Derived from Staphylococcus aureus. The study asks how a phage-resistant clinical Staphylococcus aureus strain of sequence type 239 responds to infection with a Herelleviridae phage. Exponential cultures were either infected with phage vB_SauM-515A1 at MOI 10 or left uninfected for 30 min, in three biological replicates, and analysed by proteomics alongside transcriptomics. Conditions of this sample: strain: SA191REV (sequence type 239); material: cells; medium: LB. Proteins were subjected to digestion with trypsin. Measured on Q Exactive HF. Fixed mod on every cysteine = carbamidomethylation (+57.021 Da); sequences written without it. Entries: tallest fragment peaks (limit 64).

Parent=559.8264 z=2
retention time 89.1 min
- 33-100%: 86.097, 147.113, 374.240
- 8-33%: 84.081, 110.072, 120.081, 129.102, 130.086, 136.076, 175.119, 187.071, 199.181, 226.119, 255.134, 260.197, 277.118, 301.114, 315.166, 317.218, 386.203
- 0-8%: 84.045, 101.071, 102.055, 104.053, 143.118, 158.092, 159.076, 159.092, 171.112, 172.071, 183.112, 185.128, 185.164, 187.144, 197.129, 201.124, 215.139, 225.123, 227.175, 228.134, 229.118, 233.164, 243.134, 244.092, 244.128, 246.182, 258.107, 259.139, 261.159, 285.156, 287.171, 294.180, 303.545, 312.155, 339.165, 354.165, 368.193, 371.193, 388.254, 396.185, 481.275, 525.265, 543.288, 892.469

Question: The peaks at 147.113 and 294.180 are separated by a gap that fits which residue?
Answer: The separation is 147.067, consistent with phenylalanine (F) at residue mass 147.068.

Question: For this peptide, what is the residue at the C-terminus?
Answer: Lysine (K).

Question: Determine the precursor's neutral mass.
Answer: Result 1117.638 Da; calc: (m/z − 1.00728) × 2.

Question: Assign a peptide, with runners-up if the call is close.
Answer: IIELEQVFK, 95%

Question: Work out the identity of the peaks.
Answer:
mz,ion
147.113,y1
294.180,y2
261.159,y4^2
892.469,y7
227.175,b2
129.102,y1-18
130.086,y1-17
199.181,a2
371.193,int(LEQ)
84.045,imm. E-18
84.081,imm. K-17
86.097,imm. L/I
101.071,imm. Q
102.055,imm. E
120.081,imm. F

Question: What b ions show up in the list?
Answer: b2.

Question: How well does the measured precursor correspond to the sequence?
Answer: Against the calculated m/z of 559.8264, the error is -0.1 ppm.